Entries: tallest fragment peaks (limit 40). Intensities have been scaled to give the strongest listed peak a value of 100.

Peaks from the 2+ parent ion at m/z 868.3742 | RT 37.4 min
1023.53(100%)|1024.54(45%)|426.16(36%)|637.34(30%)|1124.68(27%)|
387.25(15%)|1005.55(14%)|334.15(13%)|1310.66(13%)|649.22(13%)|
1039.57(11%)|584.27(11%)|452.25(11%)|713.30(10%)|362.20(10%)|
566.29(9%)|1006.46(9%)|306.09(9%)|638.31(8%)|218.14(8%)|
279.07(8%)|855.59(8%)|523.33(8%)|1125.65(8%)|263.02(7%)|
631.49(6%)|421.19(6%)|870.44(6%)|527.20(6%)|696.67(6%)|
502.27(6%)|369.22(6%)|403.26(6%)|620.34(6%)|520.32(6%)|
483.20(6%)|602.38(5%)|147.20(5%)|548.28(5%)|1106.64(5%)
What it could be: {"YDM[Oxidation]WTPAW[Dioxidation]NASFAK": 0.90}
Mods: oxidation on M3 and dioxidation on W8
Calculated mass: 1734.7348 Da
Bonds covered: 10 of 13
Source protein: Extracellular solute-binding protein family 1 (Ccel_2112, B8I424)
Protein positions: 271-284
Order not fixed by the main ion series: Y1-D2, P6-A7, S11-F12
Peak annotations:
- 147.20: y1
- 218.14: y2
- 279.07: b2
- 426.16: b3
- 452.25: y4
- 523.33: y5
- 584.27: a4
- 620.34: y6-17
- 637.34: y6
- 638.31: y6 isotope
- 713.30: b5
- 855.59: y7
- 1005.55: y9-18
- 1023.53: y9
- 1024.54: y9 isotope
- 1106.64: y10-18
- 1124.68: y10
- 1125.65: y10 isotope
- 1310.66: y11

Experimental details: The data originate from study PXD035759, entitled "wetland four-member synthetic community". Sample details: organism: Ruminiclostridium cellulolyticum + Desulfovibrio vulgaris + Methanospirillum hungatei + Methanosaeta concilii; strain: H10 + Hildenborough + JF-1 + GP6; material: cells (quad-culture cell pellet); medium: modified VM medium with 10 g/L cellulose. Protease for the digest: trypsin. Data were collected with HCD fragmentation on LTQ Orbitrap Elite. Fragment tolerance: 0.5 m/z.